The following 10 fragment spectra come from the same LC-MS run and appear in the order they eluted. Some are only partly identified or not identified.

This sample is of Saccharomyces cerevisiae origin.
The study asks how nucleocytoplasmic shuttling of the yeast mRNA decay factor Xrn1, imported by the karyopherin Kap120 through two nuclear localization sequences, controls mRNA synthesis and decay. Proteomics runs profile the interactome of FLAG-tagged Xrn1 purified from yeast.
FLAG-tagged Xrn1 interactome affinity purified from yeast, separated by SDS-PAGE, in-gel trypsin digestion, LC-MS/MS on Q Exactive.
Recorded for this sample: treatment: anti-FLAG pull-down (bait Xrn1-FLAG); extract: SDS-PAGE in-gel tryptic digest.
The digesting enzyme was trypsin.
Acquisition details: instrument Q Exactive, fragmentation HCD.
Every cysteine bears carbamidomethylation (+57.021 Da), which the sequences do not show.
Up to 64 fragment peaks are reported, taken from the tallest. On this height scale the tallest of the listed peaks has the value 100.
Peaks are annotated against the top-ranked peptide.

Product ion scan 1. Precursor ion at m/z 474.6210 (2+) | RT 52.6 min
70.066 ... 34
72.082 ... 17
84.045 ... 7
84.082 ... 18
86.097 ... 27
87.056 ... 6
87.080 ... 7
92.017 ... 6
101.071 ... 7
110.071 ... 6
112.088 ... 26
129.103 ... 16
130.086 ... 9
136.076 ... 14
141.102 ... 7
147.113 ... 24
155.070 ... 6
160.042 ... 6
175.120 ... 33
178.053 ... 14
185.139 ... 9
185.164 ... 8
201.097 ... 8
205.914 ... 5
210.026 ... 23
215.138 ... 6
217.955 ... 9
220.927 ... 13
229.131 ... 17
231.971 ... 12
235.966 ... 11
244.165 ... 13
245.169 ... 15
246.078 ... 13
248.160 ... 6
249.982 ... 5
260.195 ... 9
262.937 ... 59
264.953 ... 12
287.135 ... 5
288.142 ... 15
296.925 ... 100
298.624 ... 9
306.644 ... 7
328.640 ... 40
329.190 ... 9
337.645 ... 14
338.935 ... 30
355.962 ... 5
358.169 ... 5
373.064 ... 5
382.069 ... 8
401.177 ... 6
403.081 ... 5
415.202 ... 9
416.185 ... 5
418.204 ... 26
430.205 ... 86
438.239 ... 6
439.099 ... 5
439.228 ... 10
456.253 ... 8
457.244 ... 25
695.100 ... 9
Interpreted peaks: no assignments
Leading candidate: no confident match

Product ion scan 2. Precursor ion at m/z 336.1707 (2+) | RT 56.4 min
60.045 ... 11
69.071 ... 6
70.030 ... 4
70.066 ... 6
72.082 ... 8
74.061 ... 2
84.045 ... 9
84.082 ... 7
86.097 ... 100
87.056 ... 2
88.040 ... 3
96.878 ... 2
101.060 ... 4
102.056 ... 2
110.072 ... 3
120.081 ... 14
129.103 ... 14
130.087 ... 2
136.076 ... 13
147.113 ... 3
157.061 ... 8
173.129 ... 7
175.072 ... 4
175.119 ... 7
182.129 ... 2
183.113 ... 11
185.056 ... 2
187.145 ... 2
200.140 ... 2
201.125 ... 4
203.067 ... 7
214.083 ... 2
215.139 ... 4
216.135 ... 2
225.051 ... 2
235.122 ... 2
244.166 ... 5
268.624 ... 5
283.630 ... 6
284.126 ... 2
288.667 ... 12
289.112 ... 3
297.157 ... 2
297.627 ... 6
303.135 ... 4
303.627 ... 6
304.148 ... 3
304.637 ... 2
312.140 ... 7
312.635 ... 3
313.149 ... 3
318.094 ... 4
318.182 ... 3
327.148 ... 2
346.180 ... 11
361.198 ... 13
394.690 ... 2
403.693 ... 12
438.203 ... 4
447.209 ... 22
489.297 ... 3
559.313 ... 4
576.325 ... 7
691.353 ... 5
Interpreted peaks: no assignments
Leading candidate: not identified

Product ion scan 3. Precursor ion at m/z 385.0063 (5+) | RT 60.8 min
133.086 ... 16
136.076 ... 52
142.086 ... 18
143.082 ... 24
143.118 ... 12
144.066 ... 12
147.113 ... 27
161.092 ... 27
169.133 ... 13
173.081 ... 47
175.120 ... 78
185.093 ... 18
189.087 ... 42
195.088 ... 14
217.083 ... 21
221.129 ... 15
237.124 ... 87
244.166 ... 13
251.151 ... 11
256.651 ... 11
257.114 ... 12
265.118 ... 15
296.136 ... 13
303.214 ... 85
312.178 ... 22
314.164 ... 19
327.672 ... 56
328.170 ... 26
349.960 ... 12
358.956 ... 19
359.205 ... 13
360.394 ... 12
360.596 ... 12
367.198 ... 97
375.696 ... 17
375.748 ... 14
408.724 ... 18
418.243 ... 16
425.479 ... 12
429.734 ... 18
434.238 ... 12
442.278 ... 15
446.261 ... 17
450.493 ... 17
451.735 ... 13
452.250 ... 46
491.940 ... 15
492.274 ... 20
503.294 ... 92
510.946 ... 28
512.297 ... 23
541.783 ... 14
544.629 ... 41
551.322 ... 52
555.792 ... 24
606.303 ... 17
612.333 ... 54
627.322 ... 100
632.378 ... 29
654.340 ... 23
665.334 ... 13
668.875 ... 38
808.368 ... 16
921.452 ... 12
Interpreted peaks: no assignments
Leading candidate: unassigned

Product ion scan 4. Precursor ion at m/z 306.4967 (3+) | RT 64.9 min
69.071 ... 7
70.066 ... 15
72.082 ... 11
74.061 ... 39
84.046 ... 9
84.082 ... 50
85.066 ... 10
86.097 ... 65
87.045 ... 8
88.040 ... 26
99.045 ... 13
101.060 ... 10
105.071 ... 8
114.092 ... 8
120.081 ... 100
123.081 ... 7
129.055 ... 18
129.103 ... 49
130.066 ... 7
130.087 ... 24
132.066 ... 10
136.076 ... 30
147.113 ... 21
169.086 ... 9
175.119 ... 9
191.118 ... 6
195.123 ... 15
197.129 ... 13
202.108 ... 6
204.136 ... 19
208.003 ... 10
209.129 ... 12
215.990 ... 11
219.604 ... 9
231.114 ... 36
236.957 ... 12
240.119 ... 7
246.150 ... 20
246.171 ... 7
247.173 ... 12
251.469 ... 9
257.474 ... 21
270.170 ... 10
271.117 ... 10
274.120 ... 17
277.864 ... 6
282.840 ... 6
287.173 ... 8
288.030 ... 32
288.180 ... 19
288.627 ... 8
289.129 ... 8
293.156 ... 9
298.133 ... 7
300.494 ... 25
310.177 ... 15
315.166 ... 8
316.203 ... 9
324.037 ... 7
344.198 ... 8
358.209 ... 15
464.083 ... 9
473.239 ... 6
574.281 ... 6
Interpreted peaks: no assignments
Leading candidate: no reliable match

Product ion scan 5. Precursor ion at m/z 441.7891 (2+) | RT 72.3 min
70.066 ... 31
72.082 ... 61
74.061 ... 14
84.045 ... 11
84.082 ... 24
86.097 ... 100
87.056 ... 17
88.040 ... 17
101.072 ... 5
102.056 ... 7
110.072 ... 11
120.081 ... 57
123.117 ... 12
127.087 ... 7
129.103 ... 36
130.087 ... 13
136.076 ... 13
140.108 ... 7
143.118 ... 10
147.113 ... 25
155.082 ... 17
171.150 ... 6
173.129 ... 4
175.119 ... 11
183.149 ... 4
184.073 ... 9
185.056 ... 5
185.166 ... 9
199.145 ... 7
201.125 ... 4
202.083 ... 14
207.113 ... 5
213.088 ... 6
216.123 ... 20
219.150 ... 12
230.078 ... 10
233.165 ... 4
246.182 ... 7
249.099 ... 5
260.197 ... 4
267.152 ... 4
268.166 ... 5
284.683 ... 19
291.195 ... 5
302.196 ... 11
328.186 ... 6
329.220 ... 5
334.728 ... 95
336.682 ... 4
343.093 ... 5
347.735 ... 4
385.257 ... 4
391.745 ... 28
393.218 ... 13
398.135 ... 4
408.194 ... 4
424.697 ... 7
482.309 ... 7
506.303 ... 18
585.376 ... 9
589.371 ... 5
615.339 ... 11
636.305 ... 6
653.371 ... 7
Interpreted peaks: no assignments
Leading candidate: unknown

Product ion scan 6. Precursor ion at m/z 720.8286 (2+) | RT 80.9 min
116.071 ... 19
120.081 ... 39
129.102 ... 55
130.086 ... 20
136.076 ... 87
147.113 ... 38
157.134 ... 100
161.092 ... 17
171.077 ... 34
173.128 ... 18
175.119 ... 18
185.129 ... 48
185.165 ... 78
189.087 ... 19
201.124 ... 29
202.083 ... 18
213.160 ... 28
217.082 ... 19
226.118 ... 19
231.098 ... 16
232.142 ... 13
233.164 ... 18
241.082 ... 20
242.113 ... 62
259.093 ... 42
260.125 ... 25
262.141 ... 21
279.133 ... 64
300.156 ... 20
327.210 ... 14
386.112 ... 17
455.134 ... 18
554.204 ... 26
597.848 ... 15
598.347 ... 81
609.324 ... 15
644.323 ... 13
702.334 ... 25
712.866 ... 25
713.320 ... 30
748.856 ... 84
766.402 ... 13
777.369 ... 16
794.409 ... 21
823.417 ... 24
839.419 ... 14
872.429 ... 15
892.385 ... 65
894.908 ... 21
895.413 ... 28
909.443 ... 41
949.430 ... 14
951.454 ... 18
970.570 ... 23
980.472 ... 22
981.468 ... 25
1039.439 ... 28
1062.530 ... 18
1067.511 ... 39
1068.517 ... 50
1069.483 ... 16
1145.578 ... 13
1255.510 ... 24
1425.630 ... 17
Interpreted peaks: no assignments
Leading candidate: not identified

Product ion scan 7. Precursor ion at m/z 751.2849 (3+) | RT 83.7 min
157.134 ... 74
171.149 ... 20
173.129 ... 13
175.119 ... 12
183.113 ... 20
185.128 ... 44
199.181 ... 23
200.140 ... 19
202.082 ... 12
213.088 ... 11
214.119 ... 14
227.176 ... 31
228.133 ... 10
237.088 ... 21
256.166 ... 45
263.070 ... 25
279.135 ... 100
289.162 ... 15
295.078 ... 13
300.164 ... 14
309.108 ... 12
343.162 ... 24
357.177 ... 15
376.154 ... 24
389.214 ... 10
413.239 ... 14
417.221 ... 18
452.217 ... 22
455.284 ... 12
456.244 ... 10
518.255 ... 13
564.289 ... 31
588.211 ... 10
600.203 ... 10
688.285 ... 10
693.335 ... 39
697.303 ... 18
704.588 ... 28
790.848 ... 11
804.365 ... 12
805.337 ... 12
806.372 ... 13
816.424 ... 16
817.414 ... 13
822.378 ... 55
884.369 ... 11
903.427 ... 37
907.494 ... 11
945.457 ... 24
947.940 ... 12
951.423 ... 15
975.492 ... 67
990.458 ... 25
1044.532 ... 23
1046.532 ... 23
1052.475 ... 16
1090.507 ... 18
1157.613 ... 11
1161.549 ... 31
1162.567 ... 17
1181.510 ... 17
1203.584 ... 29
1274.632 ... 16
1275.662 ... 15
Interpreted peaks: no assignments
Leading candidate: no peptide assigned
Seems to contain ions of: VNELVENALEQNK (2+), giving b(2) 214.119, b(3) 343.162, y(3) 389.214, b(4) 456.244, y(4) 518.255, y(7) 816.424, y(9) 1044.532, y(10) 1157.613

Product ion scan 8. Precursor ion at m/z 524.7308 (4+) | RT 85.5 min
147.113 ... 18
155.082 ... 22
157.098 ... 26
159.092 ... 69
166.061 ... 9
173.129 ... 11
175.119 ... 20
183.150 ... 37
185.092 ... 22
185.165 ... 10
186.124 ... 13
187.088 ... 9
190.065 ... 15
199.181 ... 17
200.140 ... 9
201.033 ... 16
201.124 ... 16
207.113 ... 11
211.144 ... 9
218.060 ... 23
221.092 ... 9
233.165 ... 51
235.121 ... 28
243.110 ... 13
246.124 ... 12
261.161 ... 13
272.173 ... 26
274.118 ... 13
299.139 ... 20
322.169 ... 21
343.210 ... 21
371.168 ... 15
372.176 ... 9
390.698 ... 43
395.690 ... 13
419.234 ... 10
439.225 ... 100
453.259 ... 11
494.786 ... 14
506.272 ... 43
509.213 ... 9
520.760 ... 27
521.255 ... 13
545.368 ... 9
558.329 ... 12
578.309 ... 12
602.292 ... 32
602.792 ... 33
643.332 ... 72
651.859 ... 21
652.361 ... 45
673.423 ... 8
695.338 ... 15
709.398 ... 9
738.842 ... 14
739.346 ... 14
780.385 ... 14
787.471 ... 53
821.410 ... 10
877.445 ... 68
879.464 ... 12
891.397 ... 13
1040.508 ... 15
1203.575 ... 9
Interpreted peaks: no assignments
Leading candidate: unknown

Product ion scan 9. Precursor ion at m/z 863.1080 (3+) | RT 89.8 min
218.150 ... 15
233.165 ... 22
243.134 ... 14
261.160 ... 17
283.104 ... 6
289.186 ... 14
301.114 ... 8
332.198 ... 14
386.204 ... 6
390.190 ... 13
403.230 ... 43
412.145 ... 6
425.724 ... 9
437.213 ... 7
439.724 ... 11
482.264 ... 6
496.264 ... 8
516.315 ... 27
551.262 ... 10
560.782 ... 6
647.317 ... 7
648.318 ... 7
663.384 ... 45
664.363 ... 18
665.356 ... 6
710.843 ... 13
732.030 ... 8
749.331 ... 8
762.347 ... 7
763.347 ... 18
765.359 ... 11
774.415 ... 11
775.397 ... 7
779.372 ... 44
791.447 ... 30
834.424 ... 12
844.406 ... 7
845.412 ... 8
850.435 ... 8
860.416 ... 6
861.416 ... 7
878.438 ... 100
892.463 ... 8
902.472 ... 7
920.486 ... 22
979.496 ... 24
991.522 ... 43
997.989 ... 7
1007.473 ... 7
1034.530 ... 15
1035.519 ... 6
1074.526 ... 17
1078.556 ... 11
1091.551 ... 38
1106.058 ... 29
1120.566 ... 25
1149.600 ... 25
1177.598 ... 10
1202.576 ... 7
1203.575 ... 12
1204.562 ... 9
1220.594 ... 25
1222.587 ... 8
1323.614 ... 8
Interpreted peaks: no assignments
Leading candidate: no peptide assigned

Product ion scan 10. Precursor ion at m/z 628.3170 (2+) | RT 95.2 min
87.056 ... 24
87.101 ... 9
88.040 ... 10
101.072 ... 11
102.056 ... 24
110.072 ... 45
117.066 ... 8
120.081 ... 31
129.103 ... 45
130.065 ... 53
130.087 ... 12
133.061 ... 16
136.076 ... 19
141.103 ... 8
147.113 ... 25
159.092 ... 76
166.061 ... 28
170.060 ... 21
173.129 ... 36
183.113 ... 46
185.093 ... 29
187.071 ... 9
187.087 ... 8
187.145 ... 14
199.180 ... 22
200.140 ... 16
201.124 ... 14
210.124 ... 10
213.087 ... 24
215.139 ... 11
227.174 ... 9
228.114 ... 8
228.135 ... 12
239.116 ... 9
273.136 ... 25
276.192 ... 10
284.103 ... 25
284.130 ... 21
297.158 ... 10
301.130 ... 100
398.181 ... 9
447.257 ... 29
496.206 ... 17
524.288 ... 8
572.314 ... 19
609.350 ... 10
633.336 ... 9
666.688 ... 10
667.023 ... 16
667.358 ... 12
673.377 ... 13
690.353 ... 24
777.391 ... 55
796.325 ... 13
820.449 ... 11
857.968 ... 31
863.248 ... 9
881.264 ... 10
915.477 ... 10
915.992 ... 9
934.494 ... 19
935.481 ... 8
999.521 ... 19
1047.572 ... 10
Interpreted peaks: no assignments
Leading candidate: no reliable match